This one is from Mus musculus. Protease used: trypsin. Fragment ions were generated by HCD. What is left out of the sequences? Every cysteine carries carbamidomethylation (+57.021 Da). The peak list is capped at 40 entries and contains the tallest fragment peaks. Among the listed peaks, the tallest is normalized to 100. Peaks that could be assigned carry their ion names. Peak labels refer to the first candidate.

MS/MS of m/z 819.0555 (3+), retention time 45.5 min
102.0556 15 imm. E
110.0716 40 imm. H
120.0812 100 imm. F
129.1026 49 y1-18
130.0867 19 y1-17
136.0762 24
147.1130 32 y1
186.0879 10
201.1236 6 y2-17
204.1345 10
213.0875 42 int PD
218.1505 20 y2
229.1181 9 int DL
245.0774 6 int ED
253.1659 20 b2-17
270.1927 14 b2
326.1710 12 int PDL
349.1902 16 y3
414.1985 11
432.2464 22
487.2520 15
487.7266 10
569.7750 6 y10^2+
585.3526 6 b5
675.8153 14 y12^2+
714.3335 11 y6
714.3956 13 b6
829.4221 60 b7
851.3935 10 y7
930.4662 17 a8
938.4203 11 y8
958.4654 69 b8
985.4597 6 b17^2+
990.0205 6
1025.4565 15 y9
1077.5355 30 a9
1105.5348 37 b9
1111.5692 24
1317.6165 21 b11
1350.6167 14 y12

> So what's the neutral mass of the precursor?
2454.145 Da, which is the difference m/z − 1.00728 multiplied by 3.

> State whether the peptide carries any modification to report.
Modifications to report: none.

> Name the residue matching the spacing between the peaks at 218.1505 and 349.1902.
A difference of 131.0397 is observed; it matches methionine (M), residue mass 131.0405.

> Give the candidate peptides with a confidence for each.
LRFPAEDEFPDLSSHNNHMAK
Reliability: 99%
Other possibilities: none found